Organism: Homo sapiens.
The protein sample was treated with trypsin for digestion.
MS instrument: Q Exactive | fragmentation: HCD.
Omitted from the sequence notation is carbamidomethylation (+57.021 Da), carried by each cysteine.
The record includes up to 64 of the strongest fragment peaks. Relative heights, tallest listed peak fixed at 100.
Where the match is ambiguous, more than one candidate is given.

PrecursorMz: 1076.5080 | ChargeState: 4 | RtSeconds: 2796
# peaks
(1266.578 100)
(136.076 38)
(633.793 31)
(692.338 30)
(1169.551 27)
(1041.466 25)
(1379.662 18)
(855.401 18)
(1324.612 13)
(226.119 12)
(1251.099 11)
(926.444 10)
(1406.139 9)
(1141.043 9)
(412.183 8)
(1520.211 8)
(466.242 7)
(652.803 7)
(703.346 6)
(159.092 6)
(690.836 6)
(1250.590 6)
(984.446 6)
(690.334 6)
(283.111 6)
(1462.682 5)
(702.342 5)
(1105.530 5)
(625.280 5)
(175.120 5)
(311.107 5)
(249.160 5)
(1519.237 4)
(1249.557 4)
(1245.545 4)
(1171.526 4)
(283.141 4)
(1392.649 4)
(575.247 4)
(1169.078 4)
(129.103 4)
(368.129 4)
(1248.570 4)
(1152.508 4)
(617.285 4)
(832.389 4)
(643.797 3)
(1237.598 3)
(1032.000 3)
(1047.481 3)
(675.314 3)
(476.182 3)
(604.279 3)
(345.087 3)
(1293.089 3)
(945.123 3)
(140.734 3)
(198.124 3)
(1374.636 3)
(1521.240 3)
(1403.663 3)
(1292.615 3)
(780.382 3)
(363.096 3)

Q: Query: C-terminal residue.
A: R, that is, arginine.

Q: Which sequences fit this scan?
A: CN[Deamidated]SIKVEGGTWAVYERPNFAGYM[Oxidation]YILPQGEYPEYQR
P(correct): 98%

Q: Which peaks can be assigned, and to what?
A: 175.12 y1, 466.24 y3, 692.34 y5, 855.40 y6, 984.45 y7, 1041.47 y8, 1266.58 y10, 633.79 y10 2+, 1379.66 y11, 690.33 y11 2+, 363.10 b3, 476.18 b4, 604.28 b5, 703.35 b6, 832.39 b7, 1047.48 b10, 617.29 b11 2+, 652.80 b12 2+, 1403.66 b13, 702.34 b13 2+, 926.44 b16 2+, 1032.00 b18 2+, 1105.53 b19 2+, 1141.04 b20 2+, 1169.55 b21 2+, 1251.10 b22 2+, 1324.61 b23 2+, 1406.14 b24 2+, 1462.68 b25 2+, 1519.24 b26 2+, 675.31 y5-NH3, 1152.51 y9-NH3, 1248.57 y10-H2O, 1249.56 y10-NH3, 625.28 y10-NH3 2+, 345.09 b3-H2O, 643.80 b12-H2O 2+, 198.12 int(PQ-CO), 226.12 int(PQ), 283.11 int(YM[Oxidation]-CO), 283.14 int(PQG), 311.11 int(YM[Oxidation]), 368.13 int(GYM[Oxidation]), 412.18 int(PQGE), 575.25 int(PQGEY), 136.08 imm Y, 159.09 imm W, 690.84 y11 2+ isotope

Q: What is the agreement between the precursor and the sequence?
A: The error is +4.7 ppm, given a calculated m/z of 1076.5029.

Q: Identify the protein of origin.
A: Gamma-crystallin S (CRYGS, P22914), residues 37 to 72.

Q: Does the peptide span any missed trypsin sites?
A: 1 in total, after K5.

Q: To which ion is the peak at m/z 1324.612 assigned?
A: m/z 1324.612 is b23 2+: the first 23 residues (CNSIKVEGGTWAVYERPNFAGYM), charge 2+.